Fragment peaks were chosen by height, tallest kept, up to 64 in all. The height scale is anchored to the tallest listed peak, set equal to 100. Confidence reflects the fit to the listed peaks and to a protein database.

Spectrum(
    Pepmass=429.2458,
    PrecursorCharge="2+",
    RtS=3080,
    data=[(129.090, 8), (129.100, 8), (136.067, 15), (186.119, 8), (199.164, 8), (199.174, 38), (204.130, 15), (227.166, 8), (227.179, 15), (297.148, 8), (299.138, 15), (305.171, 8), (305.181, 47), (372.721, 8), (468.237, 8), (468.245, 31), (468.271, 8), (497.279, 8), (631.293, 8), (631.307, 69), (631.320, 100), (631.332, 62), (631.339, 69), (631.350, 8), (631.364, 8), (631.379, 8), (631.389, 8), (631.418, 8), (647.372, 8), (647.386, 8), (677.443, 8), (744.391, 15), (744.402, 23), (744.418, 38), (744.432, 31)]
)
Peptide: ILYYTGK (near certain)
Molecular formula: C42H64N8O11
Calculated mass: 856.4695 Da
Error: +8.8 ppm
Cleavages seen: 4 of 6
Source protein: Elongation factor G, chloroplastic (CHLRE_02g076250v5, A0A2K3E076)
Residues: 108-114
Organism: Chlamydomonas reinhardtii
Peak labels: 305.181 y3 | 468.245 y4 | 631.307 y5 | 744.391 y6

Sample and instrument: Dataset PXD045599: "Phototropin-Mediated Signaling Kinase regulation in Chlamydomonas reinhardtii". Source organism: Chlamydomonas reinhardtii. The digesting enzyme was trypsin. The instrument used was TripleTOF 5600.